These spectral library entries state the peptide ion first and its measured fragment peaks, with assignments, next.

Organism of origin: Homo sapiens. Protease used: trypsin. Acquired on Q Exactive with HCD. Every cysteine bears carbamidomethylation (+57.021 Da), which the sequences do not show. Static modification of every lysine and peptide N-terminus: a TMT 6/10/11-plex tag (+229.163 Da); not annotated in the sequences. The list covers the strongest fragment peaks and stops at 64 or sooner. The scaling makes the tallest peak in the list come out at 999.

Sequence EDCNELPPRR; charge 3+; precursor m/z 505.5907
133.04(42) = imm. C(cam)
136.08(28)
149.04(77)
158.09(58) = y1-17
167.06(226)
175.12(556) = y1
184.07(30)
212.14(41)
230.17(260) = whole tag
244.09(36) = internal NE
248.18(224)
254.16(51) = internal PR
254.65(95) = y4-17(2+)
263.17(265) = y4(2+)
272.13(33)
272.17(59)
275.08(29) = internal CN
293.18(37)
299.06(28)
306.65(38)
309.19(52)
319.71(126) = y5(2+)
331.22(45) = y2
334.19(29)
351.21(177) = internal PPR
352.20(32)
359.21(131) = b1
368.24(56)
369.22(155)
376.28(83)
394.22(30)
400.98(130)
402.96(56)
404.12(34) = internal CNE
411.25(132) = y3-17
418.99(999)
428.27(120) = y3
439.18(31)
447.28(36)
448.27(60)
456.23(30) = b2-18
465.29(116)
473.76(45)
474.24(431) = b2
482.31(37)
483.30(60)
491.27(172)
507.31(55) = y4-18
508.30(420) = y4-17
521.27(104) = y8(2+)
525.33(383) = y4
543.26(106)
606.27(62) = a3
621.38(44) = y5-17
634.27(285) = b3
638.41(32) = y5
651.30(30)
678.82(36)
679.83(72)
720.32(118) = a4
748.31(444) = b4
849.36(224) = a5
877.36(422) = b5
990.44(38) = b6
Confidence in the match: 0.99

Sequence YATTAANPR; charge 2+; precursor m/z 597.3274
136.08(37) = imm. Y
140.08(42)
158.09(73) = y1-17
173.15(49)
175.12(231) = y1
186.15(40)
188.16(61)
212.14(36)
215.47(28)
229.17(37)
230.17(999) = whole tag
238.12(48)
248.18(127)
255.14(484) = y2-17
256.13(30)
272.17(314) = y2
287.01(39)
291.15(27)
308.17(36)
315.68(50)
329.24(30)
335.14(42)
339.63(29)
345.18(37) = internal ATTA
365.24(235) = a1
369.19(187) = y3-17
376.27(72)
380.16(28)
388.24(36)
393.23(409) = b1
425.22(30)
436.28(71) = a2
457.30(48)
464.27(221) = b2
484.63(36)
519.88(33)
524.77(45)
528.29(55) = y5
547.31(45) = b3-18
565.32(62) = b3
575.31(60)
580.30(53)
614.30(137)
622.34(46)
648.36(111) = b4-18
666.37(260) = b4
709.41(68) = a5
719.39(53) = b5-18
730.38(146) = y7
737.40(293) = b5
773.91(37)
801.42(325) = y8
808.44(335) = b6
877.46(54)
922.48(225) = b7
923.47(38)
934.17(37)
964.49(205)
976.50(47)
992.49(48)
994.51(52)
1021.52(46)
1035.52(393)
1038.53(620)
Confidence in the match: 0.99

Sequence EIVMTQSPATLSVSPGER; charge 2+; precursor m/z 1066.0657
173.15(30)
175.12(224) = y1
176.16(31)
230.17(402) = whole tag
248.18(27)
252.13(80) = internal PAT-18
270.15(39) = internal PAT
284.12(42) = internal PGE
301.15(27)
331.22(351) = a1
359.21(999) = b1
371.16(28) = internal SPGE
398.21(65)
441.21(213) = y4-17
444.30(324) = a2
458.24(221) = y4
471.29(35)
472.30(851) = b2
510.23(34)
528.24(84) = y5-17
543.37(86) = a3
545.27(150) = y5
571.37(876) = b3
644.34(68) = y6
674.41(77) = a4
702.41(490) = b4
731.37(112) = y7
759.42(55)
775.46(37) = a5
785.45(70) = b5-18
803.45(217) = b5
820.48(84)
844.45(67) = y8
903.51(27)
913.50(95) = b6-18
931.52(249) = b6
945.50(28) = y9
990.56(31) = a7
1018.55(322) = b7
1057.07(94) = prec-18(2+)
1113.59(380) = y11
1170.61(33)
1186.63(56) = b9
1200.62(286) = y12
1278.33(24)
1287.68(64) = b10
1311.66(99) = y13-17
1328.68(188) = y13
1373.44(24)
1411.72(34) = y14-18
1429.73(392) = y14
1530.77(37)
1560.77(524) = y15
1641.82(33) = y16-18
1659.84(330) = y16
1729.88(28)
1772.92(210) = y17
1901.97(132)
1956.01(30)
1973.01(130)
1974.00(249)
1976.02(164)
1977.01(329)
1978.43(24)
Confidence in the match: 0.99